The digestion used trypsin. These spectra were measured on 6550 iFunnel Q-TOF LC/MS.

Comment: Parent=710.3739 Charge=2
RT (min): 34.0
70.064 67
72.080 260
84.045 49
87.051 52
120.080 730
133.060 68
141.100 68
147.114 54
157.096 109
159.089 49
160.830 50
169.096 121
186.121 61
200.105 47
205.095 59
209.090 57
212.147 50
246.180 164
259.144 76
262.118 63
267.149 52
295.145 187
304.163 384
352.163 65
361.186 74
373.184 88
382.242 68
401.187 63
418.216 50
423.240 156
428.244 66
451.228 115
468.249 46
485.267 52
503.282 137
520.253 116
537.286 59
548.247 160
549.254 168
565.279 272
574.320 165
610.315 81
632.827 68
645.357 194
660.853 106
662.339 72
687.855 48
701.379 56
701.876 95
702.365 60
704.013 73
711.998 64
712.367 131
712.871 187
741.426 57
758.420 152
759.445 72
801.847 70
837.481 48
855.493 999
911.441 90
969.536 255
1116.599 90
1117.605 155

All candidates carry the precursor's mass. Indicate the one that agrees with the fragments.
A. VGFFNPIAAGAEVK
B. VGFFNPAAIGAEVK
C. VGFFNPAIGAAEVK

A

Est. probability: 90%
Fragment ions: Imm-P = 70.06, Imm-V = 72.08, Imm-E-H2O = 84.05, Imm-F = 120.08, y_1+ = 147.11, b_2+ = 157.10, int(AAG) = 200.11, int(GF) = 205.10, y_2+ = 246.18, int(FN) = 262.12, int(FF-CO) = 267.15, int(FF) = 295.15, b_3+ = 304.16, int(GFF) = 352.16, a_4+ = 423.24, y_9++ = 428.24, b_4+ = 451.23, y_10++ = 485.27, y_5+ = 503.28, a_5+ = 537.29, b_5-NH3+ = 548.25, b_5+ = 565.28, y_6+ = 574.32, y_7+ = 645.36, y_13++ = 660.85, b_6+ = 662.34, precursor-H2O++ = 701.38, precursor-NH3++ = 701.88, y_8-NH3+ = 741.43, y_9-H2O+ = 837.48, y_9+ = 855.49, y_10+ = 969.54, y_11+ = 1116.60